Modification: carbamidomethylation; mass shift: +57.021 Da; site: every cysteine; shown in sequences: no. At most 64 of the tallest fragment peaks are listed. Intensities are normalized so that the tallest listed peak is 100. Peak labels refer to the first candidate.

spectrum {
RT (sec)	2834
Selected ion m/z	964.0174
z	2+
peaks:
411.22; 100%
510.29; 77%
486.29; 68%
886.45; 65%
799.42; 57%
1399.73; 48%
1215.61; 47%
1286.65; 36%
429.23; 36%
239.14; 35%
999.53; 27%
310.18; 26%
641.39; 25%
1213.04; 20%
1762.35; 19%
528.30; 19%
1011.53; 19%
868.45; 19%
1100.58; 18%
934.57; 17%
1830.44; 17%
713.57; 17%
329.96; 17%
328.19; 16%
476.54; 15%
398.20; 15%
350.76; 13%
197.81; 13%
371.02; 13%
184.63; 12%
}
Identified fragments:
486.29 → y4
799.42 → y7 +PES
886.45 → y8 +S
999.53 → y9 +I
1100.58 → y10 +T
1215.61 → y11 +D
1286.65 → y12 +A
1399.73 → y13 +I
328.19 → b3 +(ac)-ITA
429.23 → b4 +T
528.30 → b5 +V
641.39 → b6 +I
868.45 → y8-H2O
239.14 → b2-H2O
310.18 → b3-H2O
411.22 → b4-H2O
510.29 → b5-H2O
Candidate: (ac)-ITATVIADTISPESPELK (prob. 90%)
Molecular formula: C85H143N19O31; Intensity explained: 78%; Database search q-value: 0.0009; Observed mass: 1926.020 Da

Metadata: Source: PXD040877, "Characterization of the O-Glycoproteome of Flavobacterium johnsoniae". organism=Flavobacterium johnsoniae UW101. Sample details: strain: UW101; extract: SDS-PAGE gel bands, trypsin digest. The proteins had been digested by trypsin. Spectra were acquired on Orbitrap Fusion Lumos.